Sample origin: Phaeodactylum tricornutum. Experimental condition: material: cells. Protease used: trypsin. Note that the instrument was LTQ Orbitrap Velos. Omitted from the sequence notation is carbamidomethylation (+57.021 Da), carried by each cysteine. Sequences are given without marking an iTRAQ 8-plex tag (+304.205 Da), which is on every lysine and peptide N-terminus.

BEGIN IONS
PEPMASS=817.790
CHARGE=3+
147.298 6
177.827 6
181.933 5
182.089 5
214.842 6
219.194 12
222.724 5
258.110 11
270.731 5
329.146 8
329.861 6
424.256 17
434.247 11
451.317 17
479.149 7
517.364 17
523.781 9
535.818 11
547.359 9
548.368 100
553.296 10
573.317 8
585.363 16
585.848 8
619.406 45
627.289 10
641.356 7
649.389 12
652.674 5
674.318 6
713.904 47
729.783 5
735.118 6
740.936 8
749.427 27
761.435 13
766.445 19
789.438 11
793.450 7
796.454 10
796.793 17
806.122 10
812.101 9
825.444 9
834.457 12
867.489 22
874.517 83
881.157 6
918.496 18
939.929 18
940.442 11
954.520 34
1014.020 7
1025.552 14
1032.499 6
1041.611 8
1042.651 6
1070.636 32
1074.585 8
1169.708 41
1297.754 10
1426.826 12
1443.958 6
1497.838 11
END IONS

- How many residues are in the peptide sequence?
  17 residues in total.

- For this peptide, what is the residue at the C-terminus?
  K = lysine.

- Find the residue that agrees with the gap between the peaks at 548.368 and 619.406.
  The peaks are 71.038 apart, matching alanine (A) with residue mass 71.037.

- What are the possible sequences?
  IEDVLPVVQEASTM(ox)APK (confidence 99%)

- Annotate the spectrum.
  int. QE	258.110
int. QEA	329.146
int. PVVQ	424.256
y5 2+	434.247
y1	451.317
y2	548.368
int. PVVQE	553.296
y3	619.406
y4-NH3	749.427
b4	761.435
y4	766.445
y12 2+	789.438
p-CH4SO 3+	796.454
p-CH4SO 3+ M+1	796.793
p-NH3 3+	812.101
y5	867.489
b5	874.517
y6	954.520
y7	1025.552
b7	1070.636
b8	1169.708
b9	1297.754
b10	1426.826
b11	1497.838

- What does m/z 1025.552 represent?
  Ion: y7. m/z: 1025.552. Corresponds to the last 7 residues (ASTMAPK), charge 1+.

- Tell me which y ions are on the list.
  y1, y2, y3, y4, y5, y6, y7 and y12.